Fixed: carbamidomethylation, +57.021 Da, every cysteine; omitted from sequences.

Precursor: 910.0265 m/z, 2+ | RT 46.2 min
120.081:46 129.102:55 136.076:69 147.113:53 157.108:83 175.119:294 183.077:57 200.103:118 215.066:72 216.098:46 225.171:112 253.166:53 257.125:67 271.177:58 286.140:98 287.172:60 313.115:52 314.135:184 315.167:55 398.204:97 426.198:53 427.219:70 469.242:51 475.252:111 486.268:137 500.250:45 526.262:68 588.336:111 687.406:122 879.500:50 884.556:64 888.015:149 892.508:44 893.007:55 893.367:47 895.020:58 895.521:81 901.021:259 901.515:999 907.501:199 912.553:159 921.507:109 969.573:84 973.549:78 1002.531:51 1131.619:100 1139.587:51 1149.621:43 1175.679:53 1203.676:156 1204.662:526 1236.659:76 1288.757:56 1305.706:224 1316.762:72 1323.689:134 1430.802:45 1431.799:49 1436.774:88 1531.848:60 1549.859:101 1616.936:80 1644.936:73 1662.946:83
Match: RILLSSLEGYAINTIR, 99%
Mods: none
Elemental formula: C81H139N23O24
Error: +1.2 ppm
Intensity explained: 55%
Cleavages seen: 13 of 15
Protein: DNA-directed RNA polymerase subunit alpha (rpoA, A0A2G8I966)
Residues: 43-58
Species: Prevotella intermedia
Neutral mass: 1818.038 Da
Residues the ladder does not order: L7-E8, Y10-A11
Explained peaks: 136.076 [Y immonium] | 157.108 [y1-18] | 175.119 [y1] | 216.098 [NT internal] | 253.166 [b2-17] | 271.177 [y2-17] | 486.268 [y4-17] | 884.556 [a8] | 895.521 [b8-17] | 901.021 [parent-18^2+] | 901.515 [parent-17^2+] | 907.501 [y8] | 912.553 [b8] | 969.573 [b9] | 1131.619 [y10-18] | 1149.621 [y10] | 1175.679 [a11] | 1203.676 [b11] | 1236.659 [y11] | 1288.757 [a12] | 1316.762 [b12] | 1323.689 [y12] | 1430.802 [b13] | 1431.799 [b13 iso1] | 1436.774 [y13] | 1531.848 [b14] | 1549.859 [y14] | 1616.936 [a15] | 1644.936 [b15] | 1662.946 [y15]
Apparently also in the isolation window: AQGSGITPSVSFVLGAAEK (2+), giving 147.113 [y1] | 200.103 [b2] | 257.125 [b3] | 475.252 [y5] | 588.336 [y6] | 687.406 [y7] | 921.507 [y9] | 1204.662 [y12] | 1305.706 [y13]

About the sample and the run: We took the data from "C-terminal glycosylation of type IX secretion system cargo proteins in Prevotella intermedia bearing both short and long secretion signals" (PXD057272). Species: Prevotella intermedia ATCC 25611 = DSM 20706. Sample details: strain: ATCC 25611; medium: brain-heart infusion and tryptic soy broth with hemin, vitamin K and cysteine; time: 24 h growth. The digest was prepared with trypsin. Instrument used: Orbitrap Fusion Lumos.